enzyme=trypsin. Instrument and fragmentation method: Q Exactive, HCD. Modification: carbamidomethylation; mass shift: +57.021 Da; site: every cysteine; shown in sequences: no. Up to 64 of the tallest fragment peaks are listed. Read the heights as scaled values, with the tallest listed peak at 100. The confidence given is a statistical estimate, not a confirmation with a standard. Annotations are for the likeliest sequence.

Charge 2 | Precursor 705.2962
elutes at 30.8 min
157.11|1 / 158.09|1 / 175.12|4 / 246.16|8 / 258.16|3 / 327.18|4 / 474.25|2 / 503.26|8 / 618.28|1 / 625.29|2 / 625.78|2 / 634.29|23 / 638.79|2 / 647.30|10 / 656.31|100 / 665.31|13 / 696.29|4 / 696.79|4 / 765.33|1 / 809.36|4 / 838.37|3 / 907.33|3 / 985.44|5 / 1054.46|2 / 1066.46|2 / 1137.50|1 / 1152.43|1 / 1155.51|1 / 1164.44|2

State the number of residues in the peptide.
Its length is 11 residues.

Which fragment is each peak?
175.12  y1+ +R
246.16  y2+ +A
503.26  y4+ +QE
618.28  y5+ +D
838.37  y7+ +GY
985.44  y8+ +F
1152.43  y9+ +S[Phospho]
258.16  b2+ +RT
907.33  b7+
1164.44  b9+ +QE
157.11  y1-H2O+
158.09  y1-NH3+
1054.46  y9-H3PO4+
1155.51  y10-H3PO4+
327.18  b3-H3PO4+
474.25  b4-H3PO4+
809.36  b7-H3PO4+
1066.46  b9-H3PO4+
1137.50  b10-H3PO4+
656.31  parent-H3PO4++
696.29  parent-H2O++
696.79  parent-NH3++

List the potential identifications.
RTS[Phospho]FGYDQEAR (secure, 99%)

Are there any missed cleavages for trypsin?
1 in total, after R1.

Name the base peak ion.
The ion parent-H3PO4++ accounts for m/z 656.31: the whole peptide after loss of phosphoric acid.

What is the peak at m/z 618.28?
The signal at m/z 618.28 corresponds to y5+, namely the last 5 residues (DQEAR), charge 1+.